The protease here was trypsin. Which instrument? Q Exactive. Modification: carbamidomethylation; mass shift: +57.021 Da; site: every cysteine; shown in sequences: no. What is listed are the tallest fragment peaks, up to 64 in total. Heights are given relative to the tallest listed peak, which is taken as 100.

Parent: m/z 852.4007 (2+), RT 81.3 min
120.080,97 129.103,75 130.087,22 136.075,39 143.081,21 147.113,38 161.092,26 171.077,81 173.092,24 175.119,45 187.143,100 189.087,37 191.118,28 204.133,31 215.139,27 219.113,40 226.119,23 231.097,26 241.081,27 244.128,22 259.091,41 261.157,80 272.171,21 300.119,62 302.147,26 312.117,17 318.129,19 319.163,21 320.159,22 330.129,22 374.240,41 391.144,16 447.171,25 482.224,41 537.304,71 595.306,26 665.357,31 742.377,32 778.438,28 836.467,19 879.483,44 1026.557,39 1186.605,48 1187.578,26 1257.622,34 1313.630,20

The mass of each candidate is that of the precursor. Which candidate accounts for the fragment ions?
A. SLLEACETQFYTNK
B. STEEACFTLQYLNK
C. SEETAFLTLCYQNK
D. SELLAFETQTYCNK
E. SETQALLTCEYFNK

B = STEEACFTLQYLNK.

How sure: 99%
Assigned peaks:
| m/z | ion |
|---|---|
| 187.143 | int(TL-CO) |
| 120.080 | imm F |
| 171.077 | b2-H2O |
| 261.157 | y2 |
| 129.103 | y1-H2O |
| 537.304 | y4 |
| 300.119 | b3-H2O |
| 1186.605 | y9 |
| 879.483 | y7 |
| 374.240 | y3 |
| 259.091 | int(EE) |
| 136.075 | imm Y |
| 1026.557 | y8 |
| 147.113 | y1 |
| 189.087 | b2 |
| 1257.622 | y10 |
| 665.357 | y5 |
| 778.438 | y6 |
| 215.139 | int(TL) |
| 241.081 | int(EE-H2O) |
| 161.092 | a2 |
| 231.097 | int(TE) |
| 447.171 | b4 |
| 330.129 | int(EEA) |
| 130.087 | y1-NH3 |
| 244.128 | y2-NH3 |
| 318.129 | b3 |
| 312.117 | int(EEA-H2O) |